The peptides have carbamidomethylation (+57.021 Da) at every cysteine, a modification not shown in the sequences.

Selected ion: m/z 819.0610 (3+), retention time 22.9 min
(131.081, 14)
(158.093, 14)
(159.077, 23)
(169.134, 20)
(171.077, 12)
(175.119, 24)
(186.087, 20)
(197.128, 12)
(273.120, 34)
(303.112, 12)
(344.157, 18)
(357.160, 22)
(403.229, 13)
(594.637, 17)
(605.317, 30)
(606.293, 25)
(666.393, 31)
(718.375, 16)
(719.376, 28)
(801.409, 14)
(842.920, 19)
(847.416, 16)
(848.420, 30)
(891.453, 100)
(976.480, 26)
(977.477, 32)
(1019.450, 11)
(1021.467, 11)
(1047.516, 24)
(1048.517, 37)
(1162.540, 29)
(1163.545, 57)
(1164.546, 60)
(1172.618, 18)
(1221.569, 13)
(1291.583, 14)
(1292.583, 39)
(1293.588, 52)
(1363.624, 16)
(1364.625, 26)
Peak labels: 158.093 -> y1-NH3 | 171.077 -> b2-H2O | 175.119 -> y1 | 273.120 -> internal-TGGG | 357.160 -> internal-PVC | 666.393 -> y6 | 842.920 -> y17^2+ | 891.453 -> y18^2+ | 1172.618 -> y12
Suggested sequence: STEPVCPPQGTEPTGGGHPPISPR
Match confidence: tentative

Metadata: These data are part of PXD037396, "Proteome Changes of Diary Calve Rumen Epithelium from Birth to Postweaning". Source organism: Bos taurus. Protease for the digest: trypsin. Recorded with HCD fragmentation (instrument: Q Exactive HF).